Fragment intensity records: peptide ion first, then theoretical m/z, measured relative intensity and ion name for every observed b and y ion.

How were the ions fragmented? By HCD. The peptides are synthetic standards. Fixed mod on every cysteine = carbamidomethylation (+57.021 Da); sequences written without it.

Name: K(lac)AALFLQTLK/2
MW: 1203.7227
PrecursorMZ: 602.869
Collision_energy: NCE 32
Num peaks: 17
147.113 25 y1+
260.197 14 y2+
272.160 49 b2+
343.198 78 b3+
358.721 1 b6++
361.245 17 y3+
375.231 8 y6++
456.282 8 b4+
473.274 1 b8++
489.303 10 y4+
603.350 100 b5+
716.434 5 b6+
749.456 50 y6+
862.540 39 y7+
933.577 73 y8+
945.540 1 b8+
1004.614 30 y9+

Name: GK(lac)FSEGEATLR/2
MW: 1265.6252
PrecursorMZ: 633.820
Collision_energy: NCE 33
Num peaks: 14
175.119 11 y1+
258.145 60 b2+
288.203 3 y2+
389.251 4 y3+
405.213 12 b3+
460.288 13 y4+
492.245 1 b4+
505.251 1 y9++
589.330 3 y5+
605.309 1 y10++
646.352 37 y6+
775.394 19 y7+
862.427 69 y8+
1009.495 100 y9+

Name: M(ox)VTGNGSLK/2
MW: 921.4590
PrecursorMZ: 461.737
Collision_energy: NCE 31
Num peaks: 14
147.113 21 y1+
247.111 18 b2+
260.197 7 y2+
338.685 2 y7++
347.229 4 y3+
348.159 4 b3+
404.250 6 y4+
405.180 3 b4+
518.293 4 y5+
519.223 1 b5+
575.315 32 y6+
576.245 1 b6+
676.362 100 y7+
775.431 13 y8+

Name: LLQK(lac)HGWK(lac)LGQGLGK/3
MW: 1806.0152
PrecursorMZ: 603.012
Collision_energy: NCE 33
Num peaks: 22
147.113 34 y1+
204.134 78 y2+
227.175 30 b2+
317.218 26 y3+
355.234 8 b3+
374.240 46 y4+
375.219 19 b6++
502.298 8 y5+
559.320 100 y6+
626.844 38 y11++
672.404 73 y7+
692.409 12 b5+
726.902 22 y12++
749.430 9 b6+
790.931 24 y13++
847.473 42 y14++
872.520 28 y8+
935.510 21 b7+
1058.599 9 y9+
1115.621 46 y10+
1135.626 18 b8+
1252.680 26 y11+

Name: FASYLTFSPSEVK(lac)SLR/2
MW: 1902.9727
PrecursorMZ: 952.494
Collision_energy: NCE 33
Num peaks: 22
175.119 9 y1+
219.113 16 b2+
288.203 2 y2+
306.145 17 b3+
375.235 5 y3+
469.208 3 b4+
494.277 3 y8++
537.793 1 y9++
575.351 6 y4+
582.292 2 b5+
674.420 10 y5+
683.340 2 b6+
803.462 3 y6+
890.494 4 y7+
917.440 1 b8+
987.547 95 y8+
1074.579 88 y9+
1221.647 70 y10+
1322.695 100 y11+
1435.779 31 y12+
1598.842 4 y13+
1685.875 4 y14+

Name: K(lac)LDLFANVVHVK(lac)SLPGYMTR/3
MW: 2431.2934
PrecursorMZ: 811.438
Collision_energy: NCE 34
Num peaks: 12
175.119 100 y1+
276.167 5 y2+
314.207 15 b2+
429.234 23 b3+
612.326 7 y10++
689.387 6 b5+
724.345 16 y6+
924.461 10 y8+
1124.577 19 y9+
1223.645 8 y10+
1360.704 14 y11+
1459.773 8 y12+

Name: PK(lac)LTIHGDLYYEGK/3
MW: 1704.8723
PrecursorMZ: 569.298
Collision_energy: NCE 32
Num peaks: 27
147.113 66 y1+
167.092 6 y3++
204.134 100 y2+
298.176 30 b2+
333.177 22 y3+
381.729 23 b6++
410.240 15 b7++
411.260 25 b3+
467.753 69 b8++
496.240 22 y4+
512.308 31 b4+
524.295 52 b9++
541.251 41 y9++
597.793 6 y10++
605.827 31 b10++
625.392 21 b5+
648.317 7 y11++
659.304 16 y5+
687.359 6 b11++
704.859 19 y12++
762.451 4 b6+
804.917 19 y13++
934.499 6 b8+
944.436 41 y8+
1047.583 11 b9+
1081.495 8 y9+
1210.647 12 b10+

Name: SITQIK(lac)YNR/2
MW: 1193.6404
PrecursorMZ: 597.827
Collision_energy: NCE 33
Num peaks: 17
175.119 13 y1+
201.123 34 b2+
289.162 12 y2+
302.171 8 b3+
326.674 2 y4++
383.216 3 y5++
430.230 5 b4+
447.246 1 y6++
452.225 36 y3+
497.769 4 y7++
543.314 4 b5+
652.341 74 y4+
765.425 79 y5+
893.484 38 y6+
906.493 1 b7+
994.532 100 y7+
1020.536 3 b8+

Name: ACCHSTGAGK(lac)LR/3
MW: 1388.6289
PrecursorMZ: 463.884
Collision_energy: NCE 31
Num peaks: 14
175.119 100 y1+
244.663 1 y3++
273.174 12 y4++
288.203 61 y2+
308.692 2 y5++
431.243 11 y8++
499.773 16 y9++
545.341 45 y4+
579.788 13 y10++
616.378 28 y5+
673.399 58 y6+
774.447 13 y7+
861.479 20 y8+
998.538 4 y9+

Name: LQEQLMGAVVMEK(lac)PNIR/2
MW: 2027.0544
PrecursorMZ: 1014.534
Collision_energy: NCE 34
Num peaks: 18
175.119 51 y1+
242.150 49 b2+
288.203 6 y2+
371.193 47 b3+
499.251 19 b4+
499.299 49 y4+
612.335 10 b5+
699.415 44 y5+
828.457 20 y6+
959.498 58 y7+
1058.566 67 y8+
1157.635 54 y9+
1228.672 21 y10+
1285.693 100 y11+
1416.734 77 y12+
1529.818 32 y13+
1657.876 9 y14+
1786.919 8 y15+